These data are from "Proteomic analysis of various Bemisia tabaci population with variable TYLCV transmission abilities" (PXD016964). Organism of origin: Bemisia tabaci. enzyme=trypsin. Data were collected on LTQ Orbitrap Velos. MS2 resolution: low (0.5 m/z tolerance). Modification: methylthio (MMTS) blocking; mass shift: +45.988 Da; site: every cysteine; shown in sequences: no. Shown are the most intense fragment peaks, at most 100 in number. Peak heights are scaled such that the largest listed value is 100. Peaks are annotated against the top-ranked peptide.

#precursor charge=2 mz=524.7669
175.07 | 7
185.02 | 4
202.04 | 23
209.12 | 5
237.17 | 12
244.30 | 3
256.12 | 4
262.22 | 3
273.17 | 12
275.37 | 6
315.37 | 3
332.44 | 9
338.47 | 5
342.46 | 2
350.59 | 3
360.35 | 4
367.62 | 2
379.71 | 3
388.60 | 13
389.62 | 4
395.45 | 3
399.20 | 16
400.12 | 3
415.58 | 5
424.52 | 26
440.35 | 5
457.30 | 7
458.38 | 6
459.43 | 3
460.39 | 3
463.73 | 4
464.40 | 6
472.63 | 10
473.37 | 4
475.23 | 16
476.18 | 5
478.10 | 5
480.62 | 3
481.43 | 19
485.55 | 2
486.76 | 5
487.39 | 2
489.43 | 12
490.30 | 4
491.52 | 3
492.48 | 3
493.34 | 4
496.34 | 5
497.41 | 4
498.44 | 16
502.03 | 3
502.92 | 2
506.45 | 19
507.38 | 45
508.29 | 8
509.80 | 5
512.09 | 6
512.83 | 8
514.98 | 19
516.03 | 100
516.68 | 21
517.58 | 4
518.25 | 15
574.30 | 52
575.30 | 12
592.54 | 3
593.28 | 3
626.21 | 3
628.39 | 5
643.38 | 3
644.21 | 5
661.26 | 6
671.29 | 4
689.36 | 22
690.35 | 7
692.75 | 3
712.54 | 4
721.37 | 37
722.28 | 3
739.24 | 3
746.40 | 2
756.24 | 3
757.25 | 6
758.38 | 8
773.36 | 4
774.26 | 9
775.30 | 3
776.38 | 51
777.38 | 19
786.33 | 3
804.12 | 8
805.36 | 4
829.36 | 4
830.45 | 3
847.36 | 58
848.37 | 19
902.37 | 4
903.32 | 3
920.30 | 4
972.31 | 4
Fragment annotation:
574.30 → y5
689.36 → y6 +D
776.38 → y7 +S
388.60 → y7^2
847.36 → y8 +A
424.52 → y8^2
481.43 → y9^2 +N
202.04 → b2 +SN
273.17 → b3 +A
475.23 → b5 +SD
661.26 → b7 +GE
774.26 → b8 +I
902.37 → b9 +K
758.38 → y7-H2O
185.02 → b2-NH3
256.12 → b3-NH3
644.21 → b7-NH3
756.24 → b8-H2O
757.25 → b8-NH3
516.03 → parent-H2O^2
516.68 → parent-NH3^2
476.18 → b5+i
575.30 → y5+i
690.35 → y6+i
775.30 → b8+i
777.38 → y7+i
848.37 → y8+i
Suggested sequence: SNASDGEIKK
Conf.: confident
Other contenders: none
Modified residues: none
Monoisotopic mass: 1047.5197 Da
Share of listed intensity explained: 54%
Bonds covered: 8 of 9
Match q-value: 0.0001
Neutral mass: 1047.519 Da